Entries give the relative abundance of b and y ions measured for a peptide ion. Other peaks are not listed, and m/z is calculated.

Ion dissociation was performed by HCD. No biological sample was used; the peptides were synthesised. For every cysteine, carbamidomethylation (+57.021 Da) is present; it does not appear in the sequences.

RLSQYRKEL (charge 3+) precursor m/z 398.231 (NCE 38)
132.102 | 450 y1; 179.116 | 20 b3++; 270.192 | 679 b2; 357.224 | 589 b3
389.239 | 120 y3; 402.727 | 749 b6++; 462.251 | 20 y7++; 466.775 | 999 b7++
485.283 | 519 b4; 531.296 | 140 b8++; 545.341 | 100 y4; 648.346 | 430 b5
708.404 | 210 y5; 804.448 | 80 b6; 836.462 | 40 y6; 923.495 | 190 y7

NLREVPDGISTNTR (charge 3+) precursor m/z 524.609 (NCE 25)
276.167 | 10 y2; 289.648 | 70 y5++; 306.677 | 10 b5++; 346.190 | 20 y6++
355.203 | 40 b6++; 390.210 | 80 y3; 412.717 | 10 b7++; 441.227 | 110 b8++
480.741 | 180 y9++; 491.257 | 180 y4; 497.769 | 70 b9++; 513.278 | 40 b4
541.285 | 30 b10++; 578.289 | 999 y5; 612.346 | 380 b5; 672.847 | 20 y12++
691.373 | 30 y6; 748.395 | 60 y7; 824.426 | 60 b7; 863.422 | 50 y8
881.448 | 400 b8; 960.474 | 30 y9; 994.532 | 40 b9

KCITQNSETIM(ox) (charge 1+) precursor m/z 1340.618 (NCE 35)
166.053 | 622 y1; 279.137 | 491 y2; 289.133 | 622 b2; 380.185 | 279 y3
402.217 | 884 b3; 503.265 | 639 b4; 509.228 | 131 y4; 631.323 | 999 b5
745.366 | 753 b6; 832.398 | 442 b7; 838.361 | 115 y7; 961.441 | 655 b8
1062.488 | 491 b9; 1175.573 | 229 b10